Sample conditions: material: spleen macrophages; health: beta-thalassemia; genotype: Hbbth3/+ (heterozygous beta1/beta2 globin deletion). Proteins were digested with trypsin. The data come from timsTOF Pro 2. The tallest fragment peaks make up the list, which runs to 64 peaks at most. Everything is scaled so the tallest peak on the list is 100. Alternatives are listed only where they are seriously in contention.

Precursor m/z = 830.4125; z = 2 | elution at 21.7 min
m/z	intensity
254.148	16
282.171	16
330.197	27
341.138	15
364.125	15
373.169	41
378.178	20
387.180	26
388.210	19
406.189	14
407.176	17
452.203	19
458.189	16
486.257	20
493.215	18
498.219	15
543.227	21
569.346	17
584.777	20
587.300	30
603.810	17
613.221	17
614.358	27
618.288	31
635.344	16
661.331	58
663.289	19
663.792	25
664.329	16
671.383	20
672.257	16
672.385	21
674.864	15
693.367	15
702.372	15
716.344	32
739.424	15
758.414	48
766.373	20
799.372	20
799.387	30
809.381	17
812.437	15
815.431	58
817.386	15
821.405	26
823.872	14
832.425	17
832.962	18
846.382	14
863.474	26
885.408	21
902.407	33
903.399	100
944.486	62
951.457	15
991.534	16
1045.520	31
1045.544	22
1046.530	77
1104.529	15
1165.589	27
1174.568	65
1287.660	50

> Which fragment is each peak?
330.20 y3 +PTL, 614.36 y5 +QR, 671.38 y6 +G, 758.41 y7 +S, 815.43 y8 +G, 944.49 y9 +E, 1045.52 y10 +T, 1174.57 y11 +E, 1287.66 y12 +L, 373.17 b4, 486.26 b5 +L, 716.34 b7 +ET, 902.41 b9 +EG, 821.41 p-18(2+)

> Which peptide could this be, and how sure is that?
GSEVLETEGSGQRPTL, very strong

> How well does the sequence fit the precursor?
The expected m/z is 830.4128, making the error -0.4 ppm.